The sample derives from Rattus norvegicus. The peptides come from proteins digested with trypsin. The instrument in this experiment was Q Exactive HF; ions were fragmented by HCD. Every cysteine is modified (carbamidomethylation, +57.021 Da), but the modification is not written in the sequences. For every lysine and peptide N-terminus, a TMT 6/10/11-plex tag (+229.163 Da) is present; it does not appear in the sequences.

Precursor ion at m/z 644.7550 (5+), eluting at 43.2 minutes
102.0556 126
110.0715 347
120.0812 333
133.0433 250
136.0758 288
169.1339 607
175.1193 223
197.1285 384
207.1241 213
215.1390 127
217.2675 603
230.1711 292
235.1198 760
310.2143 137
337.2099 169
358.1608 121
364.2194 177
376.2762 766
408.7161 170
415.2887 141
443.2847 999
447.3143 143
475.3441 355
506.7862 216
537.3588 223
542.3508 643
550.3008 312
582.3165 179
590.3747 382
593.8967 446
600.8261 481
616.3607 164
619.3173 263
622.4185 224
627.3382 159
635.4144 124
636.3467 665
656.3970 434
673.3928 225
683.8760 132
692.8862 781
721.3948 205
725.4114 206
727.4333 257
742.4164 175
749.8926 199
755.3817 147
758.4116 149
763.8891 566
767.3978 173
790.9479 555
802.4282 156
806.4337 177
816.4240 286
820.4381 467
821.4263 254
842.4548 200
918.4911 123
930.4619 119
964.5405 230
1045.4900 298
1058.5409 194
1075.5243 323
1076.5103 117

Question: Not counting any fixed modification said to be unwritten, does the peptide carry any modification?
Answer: The answer is no.

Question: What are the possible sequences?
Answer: GGVVNCLEPHPHLPVLATSGLDHDVK - 99%

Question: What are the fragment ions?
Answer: 102.06 is imm(E); 110.07 is imm(H); 133.04 is imm(C(cam)); 169.13 is internal PV-CO; 197.13 is internal PV; 207.12 is internal PH-CO; 230.17 is intact tag; 235.12 is internal PH; 310.21 is internal LPV; 364.22 is y4++; 376.28 is y1; 415.29 is a3; 443.28 is b3; 475.34 is y2; 506.79 is y7++; 542.35 is b4; 550.30 is y8++; 582.32 is internal PHPHL; 590.37 is y3; 600.83 is y9++; 627.34 is y10-H2O++; 636.35 is y10++; 656.40 is b5; 683.88 is y11-H2O++; 692.89 is y11++; 721.39 is y18+++; 727.43 is y4; 742.42 is y12++; 755.38 is b12-NH3++; 763.89 is b12++; 790.95 is y13++; 816.42 is b6; 820.44 is b13++; 842.45 is y5; 918.49 is b15++; 964.54 is y16++; 1058.54 is b8

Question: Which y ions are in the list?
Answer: y1, y2, y3, y4, y5, y7, y8, y9, y10, y11, y12, y13, y16 and y18.